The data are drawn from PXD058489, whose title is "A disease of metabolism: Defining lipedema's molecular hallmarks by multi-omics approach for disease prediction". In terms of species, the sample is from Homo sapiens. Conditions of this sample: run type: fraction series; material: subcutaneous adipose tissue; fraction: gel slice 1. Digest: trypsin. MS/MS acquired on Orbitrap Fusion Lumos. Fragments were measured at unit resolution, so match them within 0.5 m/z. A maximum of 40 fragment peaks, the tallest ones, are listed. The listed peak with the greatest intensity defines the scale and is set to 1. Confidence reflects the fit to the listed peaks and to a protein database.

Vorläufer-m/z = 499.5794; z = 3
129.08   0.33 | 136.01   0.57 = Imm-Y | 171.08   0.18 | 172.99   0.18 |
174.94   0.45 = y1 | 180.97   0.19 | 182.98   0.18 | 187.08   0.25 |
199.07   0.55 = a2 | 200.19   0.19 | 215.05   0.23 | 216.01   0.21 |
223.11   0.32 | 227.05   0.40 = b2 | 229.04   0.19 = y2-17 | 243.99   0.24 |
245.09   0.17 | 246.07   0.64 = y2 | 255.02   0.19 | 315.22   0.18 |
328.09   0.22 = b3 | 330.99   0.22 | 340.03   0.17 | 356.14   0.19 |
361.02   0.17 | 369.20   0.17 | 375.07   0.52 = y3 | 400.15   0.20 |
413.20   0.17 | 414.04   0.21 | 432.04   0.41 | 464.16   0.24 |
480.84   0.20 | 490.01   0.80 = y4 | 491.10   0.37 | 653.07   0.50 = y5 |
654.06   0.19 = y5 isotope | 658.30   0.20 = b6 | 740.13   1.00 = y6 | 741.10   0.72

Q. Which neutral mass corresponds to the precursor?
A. Result 1495.716 Da; calc: (m/z − 1.00728) × 3.

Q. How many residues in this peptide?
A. Number of residues: 13.

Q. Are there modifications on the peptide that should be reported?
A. No, there is none to report.

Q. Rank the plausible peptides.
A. {"LLTSQDVSYDEAR": "almost certain"}

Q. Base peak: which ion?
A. The m/z 740.13 peak is y6, meaning the last 6 residues (SYDEAR), charge 1+.

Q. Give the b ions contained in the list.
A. b2, b3 and b6.

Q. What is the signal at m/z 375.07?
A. What appears at m/z 375.07 is y3, namely the last 3 residues (EAR), charge 1+.